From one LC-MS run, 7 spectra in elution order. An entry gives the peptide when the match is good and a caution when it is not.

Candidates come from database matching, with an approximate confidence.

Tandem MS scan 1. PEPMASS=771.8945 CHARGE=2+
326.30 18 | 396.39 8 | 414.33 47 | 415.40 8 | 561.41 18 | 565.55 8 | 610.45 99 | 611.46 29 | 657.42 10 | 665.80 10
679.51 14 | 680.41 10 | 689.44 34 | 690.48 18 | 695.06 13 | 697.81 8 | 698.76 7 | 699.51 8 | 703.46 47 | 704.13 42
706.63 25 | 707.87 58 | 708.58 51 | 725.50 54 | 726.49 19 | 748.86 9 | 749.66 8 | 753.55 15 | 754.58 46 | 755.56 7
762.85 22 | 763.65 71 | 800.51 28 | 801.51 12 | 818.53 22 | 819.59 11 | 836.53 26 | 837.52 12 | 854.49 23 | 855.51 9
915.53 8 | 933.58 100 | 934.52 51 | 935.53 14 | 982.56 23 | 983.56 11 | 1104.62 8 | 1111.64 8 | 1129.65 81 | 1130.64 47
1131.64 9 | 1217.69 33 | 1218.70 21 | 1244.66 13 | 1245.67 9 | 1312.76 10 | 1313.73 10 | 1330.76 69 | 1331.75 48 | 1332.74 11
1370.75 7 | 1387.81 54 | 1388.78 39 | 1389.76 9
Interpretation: KGIDFKEDGNILGH (0.99)
Modified residues: none | Elemental formula: C68H107N19O22 | Calculated mass: 1541.7838 Da | Bond coverage: 12 of 13
Peak annotations: 933.58 b8, 610.45 y6, 1129.65 y10, 1330.76 b12, 707.87 y13++, 725.50 y7, 1387.81 b13, 934.52 b8 isotope, 1331.75 b12 isotope, 414.33 b4, 1130.64 y10 isotope, 1388.78 b13 isotope, 689.44 b6, 1217.69 b11, 611.46 y6 isotope, 800.51 b7-H2O, 836.53 y8-H2O, 854.49 y8, 982.56 y9, 818.53 b7, 762.85 p-H2O++, 1218.70 b11 isotope, 726.49 y7 isotope, 326.30 y3, 561.41 b5, 690.48 b6 isotope, 679.51 y12++, 1244.66 y11, 837.52 y8-H2O isotope, 819.59 b7 isotope, 983.56 y9 isotope, 1313.73 b12-NH3, 1312.76 b12-H2O, 855.51 y8 isotope, 1245.67 y11 isotope, 415.40 b4 isotope, 1104.62 b10, 1111.64 y10-H2O, 565.55 y10++, 396.39 b4-H2O, 915.53 b8-H2O, 1370.75 b13-NH3

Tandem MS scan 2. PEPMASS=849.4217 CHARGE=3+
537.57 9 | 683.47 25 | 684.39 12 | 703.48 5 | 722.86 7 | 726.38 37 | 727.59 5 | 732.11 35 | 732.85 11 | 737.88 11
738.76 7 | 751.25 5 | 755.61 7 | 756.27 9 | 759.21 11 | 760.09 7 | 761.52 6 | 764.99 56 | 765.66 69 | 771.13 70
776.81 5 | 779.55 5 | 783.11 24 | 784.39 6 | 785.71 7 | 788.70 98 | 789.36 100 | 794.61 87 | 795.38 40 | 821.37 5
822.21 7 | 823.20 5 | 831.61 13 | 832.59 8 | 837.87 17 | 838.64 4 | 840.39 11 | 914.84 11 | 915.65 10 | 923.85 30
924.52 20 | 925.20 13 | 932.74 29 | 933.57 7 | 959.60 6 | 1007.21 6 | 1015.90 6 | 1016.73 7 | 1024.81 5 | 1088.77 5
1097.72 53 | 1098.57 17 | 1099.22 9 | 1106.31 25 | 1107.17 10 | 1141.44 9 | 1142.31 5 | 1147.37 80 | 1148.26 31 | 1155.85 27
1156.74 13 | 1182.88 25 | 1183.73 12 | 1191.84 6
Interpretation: QHGKVEIIANDQGN[Deamidated]RTTPSYVAF (0.65); QHGKVEIIAN[Deamidated]DQGNRTTPSYVAF (0.15)
Peak annotations for the first candidate: 794.61 b22+++, 771.13 b21+++, 932.74 b17++, 1155.85 b21++, 1106.31 b20++, 683.47 y6, 831.61 b15++, 684.39 y6 isotope, 737.88 b20+++, 1141.44 y21++, 784.39 y7, 959.60 b9-NH3, 821.37 y15++

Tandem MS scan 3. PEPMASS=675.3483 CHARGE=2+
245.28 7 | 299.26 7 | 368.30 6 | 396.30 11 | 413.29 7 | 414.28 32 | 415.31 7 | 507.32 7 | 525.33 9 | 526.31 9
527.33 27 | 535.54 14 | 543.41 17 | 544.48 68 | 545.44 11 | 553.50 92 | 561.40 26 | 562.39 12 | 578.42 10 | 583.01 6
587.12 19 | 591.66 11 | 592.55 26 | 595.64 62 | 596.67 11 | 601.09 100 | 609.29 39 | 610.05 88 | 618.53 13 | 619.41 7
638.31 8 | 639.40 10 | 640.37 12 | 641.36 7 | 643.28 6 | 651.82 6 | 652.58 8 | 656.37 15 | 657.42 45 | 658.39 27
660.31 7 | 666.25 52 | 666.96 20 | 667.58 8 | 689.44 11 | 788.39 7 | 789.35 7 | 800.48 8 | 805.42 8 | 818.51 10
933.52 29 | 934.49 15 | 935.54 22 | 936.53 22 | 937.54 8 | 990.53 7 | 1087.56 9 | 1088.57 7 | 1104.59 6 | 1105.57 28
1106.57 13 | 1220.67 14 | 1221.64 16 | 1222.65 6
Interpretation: KGIDFKEDGN[Deamidated]IL (0.98)
Modified residues: deamidation on N10 | Elemental formula: C60H96N14O21 | Calculated mass: 1348.6874 Da | Bond coverage: 11 of 11
Peak annotations: 553.50 b10++, 610.05 b11++, 666.25 p-H2O++, 414.28 b4, 933.52 b8, 1105.57 b10, 561.40 b5, 936.53 y8, 543.41 b5-H2O, 1221.64 y11, 934.49 b8 isotope, 1106.57 b10 isotope, 562.39 b5 isotope, 689.44 b6, 396.30 b4-H2O, 818.51 b7, 1087.56 b10-H2O, 526.31 y9++, 800.48 b7-H2O, 937.54 y8 isotope, 990.53 b9, 245.28 y2, 415.31 b4 isotope, 299.26 b3, 583.01 y10++, 1222.65 y11 isotope, 643.28 y6-H2O

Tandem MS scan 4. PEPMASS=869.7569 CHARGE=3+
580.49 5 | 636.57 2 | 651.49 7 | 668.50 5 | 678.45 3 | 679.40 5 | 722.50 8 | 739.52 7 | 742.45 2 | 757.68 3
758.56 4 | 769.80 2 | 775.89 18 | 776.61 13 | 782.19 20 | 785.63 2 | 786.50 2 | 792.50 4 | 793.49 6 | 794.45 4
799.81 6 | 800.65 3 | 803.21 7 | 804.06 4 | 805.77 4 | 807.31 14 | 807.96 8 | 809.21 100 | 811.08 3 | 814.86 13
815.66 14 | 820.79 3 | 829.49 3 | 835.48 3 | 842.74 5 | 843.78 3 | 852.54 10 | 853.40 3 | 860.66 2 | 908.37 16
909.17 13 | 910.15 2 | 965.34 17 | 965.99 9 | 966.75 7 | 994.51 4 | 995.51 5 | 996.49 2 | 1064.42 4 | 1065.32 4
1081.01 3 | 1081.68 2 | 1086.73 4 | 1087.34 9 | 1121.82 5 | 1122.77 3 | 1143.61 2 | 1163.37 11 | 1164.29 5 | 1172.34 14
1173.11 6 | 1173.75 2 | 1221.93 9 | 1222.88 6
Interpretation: TDTERLIGDAAKN[Deamidated]QVAMNPTNTVF (0.50); TDTERLIGDAAKNQ[Deamidated]VAMNPTNTVF (0.25); TDTERLIGDAAKNQVAMN[Deamidated]PTNTVF (0.10); TDTERLIGDAAKNQVAMNPTN[Deamidated]TVF (0.05)
Peak annotations for the first candidate: 809.21 b23-NH3+++ or b23-H2O+++, 965.34 b18++, 908.37 b17++, 1172.34 b22++, 807.31 b15++, 814.86 b23+++, 852.54 y16-H2O++, 1221.93 b23++, 994.51 y9, 792.50 y7, 678.45 y6, 829.49 b7, 1143.61 b11

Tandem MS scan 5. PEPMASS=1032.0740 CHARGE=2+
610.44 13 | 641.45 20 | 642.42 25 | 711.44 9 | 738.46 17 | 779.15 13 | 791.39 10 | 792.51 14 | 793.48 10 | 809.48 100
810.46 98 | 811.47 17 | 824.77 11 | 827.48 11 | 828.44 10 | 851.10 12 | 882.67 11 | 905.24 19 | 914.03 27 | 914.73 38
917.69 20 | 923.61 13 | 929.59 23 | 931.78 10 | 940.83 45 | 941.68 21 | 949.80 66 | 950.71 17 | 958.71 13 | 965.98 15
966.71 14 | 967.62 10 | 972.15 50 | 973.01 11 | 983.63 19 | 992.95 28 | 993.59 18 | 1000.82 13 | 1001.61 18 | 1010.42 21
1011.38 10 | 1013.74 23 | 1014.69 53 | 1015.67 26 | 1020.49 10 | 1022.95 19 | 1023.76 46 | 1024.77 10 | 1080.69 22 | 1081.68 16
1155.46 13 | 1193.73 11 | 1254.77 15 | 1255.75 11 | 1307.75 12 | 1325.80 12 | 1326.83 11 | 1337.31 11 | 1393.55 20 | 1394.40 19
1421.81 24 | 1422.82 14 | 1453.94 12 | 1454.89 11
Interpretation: TKADLINNLGTIAKSGTKAF (0.99)
Modified residues: none | Elemental formula: C91H155N25O29 | Calculated mass: 2062.1423 Da | Bond coverage: 10 of 19
Peak annotations: 809.48 y8, 949.80 b19++, 642.42 b6, 1421.81 y14, 1080.69 y11, 917.69 y18++, 983.63 b9, 738.46 y7 or b7-H2O, 1081.68 y11 isotope, 1254.77 b12, 1422.82 y14 isotope, 792.51 y8-NH3, 610.44 y6, 1453.94 b14, 1307.75 y13, 1325.80 b13, 1193.73 y12, 1326.83 b13 isotope, 1255.75 b12 isotope, 1454.89 b14 isotope, 824.77 y16++, 711.44 y14++

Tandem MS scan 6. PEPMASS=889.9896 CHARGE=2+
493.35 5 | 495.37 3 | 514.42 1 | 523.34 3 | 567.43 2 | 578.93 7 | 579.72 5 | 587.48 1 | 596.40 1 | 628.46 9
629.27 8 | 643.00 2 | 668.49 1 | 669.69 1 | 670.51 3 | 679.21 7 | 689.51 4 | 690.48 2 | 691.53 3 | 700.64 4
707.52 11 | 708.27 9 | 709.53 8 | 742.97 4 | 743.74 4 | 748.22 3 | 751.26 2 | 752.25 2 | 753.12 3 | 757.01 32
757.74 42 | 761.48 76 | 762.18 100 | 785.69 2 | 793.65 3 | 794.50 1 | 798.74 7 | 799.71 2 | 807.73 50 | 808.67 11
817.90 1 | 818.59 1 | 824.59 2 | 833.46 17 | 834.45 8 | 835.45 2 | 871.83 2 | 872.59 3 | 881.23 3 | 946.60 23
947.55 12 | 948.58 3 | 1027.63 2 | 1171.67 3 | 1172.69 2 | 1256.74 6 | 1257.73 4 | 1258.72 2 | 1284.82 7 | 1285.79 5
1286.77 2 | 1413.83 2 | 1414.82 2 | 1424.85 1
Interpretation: SGIPPAPR[Methyl]GVPQIEVTF (0.85)
Modified residues: methylation on R8 | Elemental formula: C82H131N21O23 | Calculated mass: 1777.9727 Da | Bond coverage: 8 of 16
Peak annotations: 761.48 y14++, 807.73 b16++, 757.01 b15++, 946.60 b10, 833.46 y7, 947.55 b10 isotope, 707.52 b14++, 834.45 y7 isotope, 1284.82 b13, 1285.79 b13 isotope, 881.23 p-H2O++, 523.34 b6, 1171.67 b12, 1413.83 b14, 1414.82 b14 isotope, 1172.69 b12 isotope

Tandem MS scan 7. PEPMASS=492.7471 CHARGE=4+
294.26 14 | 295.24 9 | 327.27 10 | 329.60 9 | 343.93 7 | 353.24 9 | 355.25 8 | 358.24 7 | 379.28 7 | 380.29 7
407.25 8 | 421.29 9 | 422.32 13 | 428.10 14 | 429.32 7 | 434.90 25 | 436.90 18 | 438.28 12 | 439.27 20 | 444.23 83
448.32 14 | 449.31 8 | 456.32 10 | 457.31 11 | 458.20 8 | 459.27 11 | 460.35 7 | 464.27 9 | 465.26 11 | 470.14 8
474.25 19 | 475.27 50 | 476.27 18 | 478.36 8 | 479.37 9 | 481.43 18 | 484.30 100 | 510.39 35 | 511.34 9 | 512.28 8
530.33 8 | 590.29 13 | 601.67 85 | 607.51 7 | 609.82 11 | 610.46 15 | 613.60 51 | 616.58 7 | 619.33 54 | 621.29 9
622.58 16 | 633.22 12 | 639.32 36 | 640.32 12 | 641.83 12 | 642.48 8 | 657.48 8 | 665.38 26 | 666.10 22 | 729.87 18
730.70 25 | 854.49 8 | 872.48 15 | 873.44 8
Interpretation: LSKEDIERMVQEAEKY (0.99)
Modified residues: none | Elemental formula: C84H138N22O30S | Calculated mass: 1966.9670 Da | Bond coverage: 6 of 15
Peak annotations: 601.67 b10++, 444.23 b11+++, 619.33 y15+++, 639.32 y5, 510.39 y4, 665.38 b11++, 439.27 y3, 729.87 b12++, 640.32 y5 isotope, 641.83 y10++, 511.34 y4 isotope, 421.29 y3-H2O, 621.29 y5-H2O, 343.93 b6++

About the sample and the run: Organism(s): Homo sapiens. Digestion of the proteins employed chymotrypsin. The spectra come from Orbitrap Fusion Lumos, and fragmentation was by CID. The fragment scans are low resolution (about ±0.5 m/z).